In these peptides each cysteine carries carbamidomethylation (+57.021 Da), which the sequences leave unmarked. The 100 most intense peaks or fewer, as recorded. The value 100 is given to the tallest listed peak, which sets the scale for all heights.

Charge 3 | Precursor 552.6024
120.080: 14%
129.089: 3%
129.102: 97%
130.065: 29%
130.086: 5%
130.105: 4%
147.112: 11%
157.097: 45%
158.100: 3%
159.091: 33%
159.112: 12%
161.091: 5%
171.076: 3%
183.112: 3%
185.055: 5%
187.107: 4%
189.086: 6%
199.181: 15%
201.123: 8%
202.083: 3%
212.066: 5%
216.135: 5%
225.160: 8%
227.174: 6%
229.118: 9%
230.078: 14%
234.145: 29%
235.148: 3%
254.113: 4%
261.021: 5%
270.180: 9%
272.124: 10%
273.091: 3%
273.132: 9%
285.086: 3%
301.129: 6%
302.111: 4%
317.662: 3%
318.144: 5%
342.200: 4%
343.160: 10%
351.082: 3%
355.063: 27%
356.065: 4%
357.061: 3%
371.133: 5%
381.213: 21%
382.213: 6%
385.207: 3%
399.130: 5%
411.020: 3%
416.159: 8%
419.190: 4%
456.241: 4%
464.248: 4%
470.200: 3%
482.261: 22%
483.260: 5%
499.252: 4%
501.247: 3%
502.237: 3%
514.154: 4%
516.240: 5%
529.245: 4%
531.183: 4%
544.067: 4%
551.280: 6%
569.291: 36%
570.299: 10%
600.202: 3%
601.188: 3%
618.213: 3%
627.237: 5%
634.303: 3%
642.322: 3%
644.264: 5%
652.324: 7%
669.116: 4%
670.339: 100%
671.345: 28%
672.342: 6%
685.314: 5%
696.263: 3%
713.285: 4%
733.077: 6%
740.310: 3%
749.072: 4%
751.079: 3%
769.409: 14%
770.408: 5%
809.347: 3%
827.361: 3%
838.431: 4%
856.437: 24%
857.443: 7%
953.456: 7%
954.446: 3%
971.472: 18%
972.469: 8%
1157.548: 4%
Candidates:
* (carb)-LLDNWDSVTSTFSK: 90%
Modified residues: carbamylation on the N-terminus
Molecular formula: C73H110N18O26
Precursor mass error: +0.9 ppm
Explained intensity: 72%
Bond coverage: 13 of 13
Protein: Apolipoprotein A-I (APOA1, P02647)
Measured neutral mass: 1654.785 Da
Stretches of unproven order: none
Peak labels:
  147.11 y1
  234.15 y2
  381.21 y3
  482.26 y4
  569.29 y5
  670.34 y6
  769.41 y7
  856.44 y8
  971.47 y9
  1157.55 y10
  157.10 b1
  270.18 b2
  385.21 b3
  499.25 b4
  130.09 y1-NH3
  216.14 y2-H2O
  464.25 y4-H2O
  652.32 y6-H2O
  838.43 y8-H2O
  953.46 y9-H2O
  954.45 y9-NH3
  129.10 a1
  159.11 internal SV-CO
  161.09 internal TS-CO
  171.08 internal TS-H2O
  183.11 internal VT-H2O
  187.11 internal SV
  189.09 internal TS
  201.12 internal VT
  202.08 internal DN-CO
  229.12 internal LD
  230.08 internal DN
  273.13 internal NW-CO
  301.13 internal NW
  302.11 internal WD
  343.16 internal LDN
  531.18 internal DNWD
  120.08 imm. F
  159.09 imm. W
  130.11 a1 iso1
  158.10 b1 iso1
  235.15 y2 iso1
  382.21 y3 iso1
  570.30 y5 iso1
  671.35 y6 iso1
  672.34 y6 iso2
  770.41 y7 iso1
  857.44 y8 iso1
  972.47 y9 iso1

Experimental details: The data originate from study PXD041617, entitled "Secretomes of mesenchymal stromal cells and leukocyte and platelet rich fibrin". Sample source (organism): Homo sapiens. Sample details: material: L-PRF conditioned medium; extract: conditioned medium, 3 kDa ultrafiltration. Protein digestion was performed with trypsin. Tandem mass spectra were obtained on LTQ Orbitrap Elite by means of HCD fragmentation.